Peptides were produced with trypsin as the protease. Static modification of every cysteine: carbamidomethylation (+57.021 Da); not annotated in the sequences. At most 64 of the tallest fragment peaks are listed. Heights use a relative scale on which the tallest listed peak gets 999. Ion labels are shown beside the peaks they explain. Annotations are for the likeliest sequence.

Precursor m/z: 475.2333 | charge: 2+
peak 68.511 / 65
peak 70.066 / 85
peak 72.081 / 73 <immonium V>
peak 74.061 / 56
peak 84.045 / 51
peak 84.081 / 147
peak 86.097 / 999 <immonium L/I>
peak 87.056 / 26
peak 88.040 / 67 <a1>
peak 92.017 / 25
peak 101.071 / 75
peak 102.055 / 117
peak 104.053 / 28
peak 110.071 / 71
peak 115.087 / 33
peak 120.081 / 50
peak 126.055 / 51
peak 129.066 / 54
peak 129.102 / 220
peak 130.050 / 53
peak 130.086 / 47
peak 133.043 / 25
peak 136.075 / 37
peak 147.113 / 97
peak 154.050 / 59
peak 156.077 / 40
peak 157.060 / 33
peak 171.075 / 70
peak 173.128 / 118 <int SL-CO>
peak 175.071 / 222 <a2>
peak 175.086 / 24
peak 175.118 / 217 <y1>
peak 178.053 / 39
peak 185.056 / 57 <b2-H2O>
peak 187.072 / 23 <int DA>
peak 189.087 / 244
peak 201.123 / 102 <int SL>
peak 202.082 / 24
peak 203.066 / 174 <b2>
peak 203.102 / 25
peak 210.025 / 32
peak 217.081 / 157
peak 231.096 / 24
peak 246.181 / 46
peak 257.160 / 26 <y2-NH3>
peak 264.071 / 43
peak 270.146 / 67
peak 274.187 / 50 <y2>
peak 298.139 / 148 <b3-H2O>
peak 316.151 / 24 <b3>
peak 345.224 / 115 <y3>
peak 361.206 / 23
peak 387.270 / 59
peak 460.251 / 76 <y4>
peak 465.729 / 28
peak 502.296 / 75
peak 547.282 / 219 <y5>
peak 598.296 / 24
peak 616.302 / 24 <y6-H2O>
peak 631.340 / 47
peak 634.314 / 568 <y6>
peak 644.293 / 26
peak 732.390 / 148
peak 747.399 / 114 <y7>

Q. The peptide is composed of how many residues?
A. The peptide is 9 residues long.

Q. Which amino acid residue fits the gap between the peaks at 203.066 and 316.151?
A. Observed difference: 113.085. Matching residue: leucine or isoleucine (L/I). Residue mass: 113.084.

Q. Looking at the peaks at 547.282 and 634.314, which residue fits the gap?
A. The match is serine (S): gap 87.032, residue mass 87.032.

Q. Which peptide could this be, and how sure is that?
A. DSLSSDAVR
Estimated probability: 99%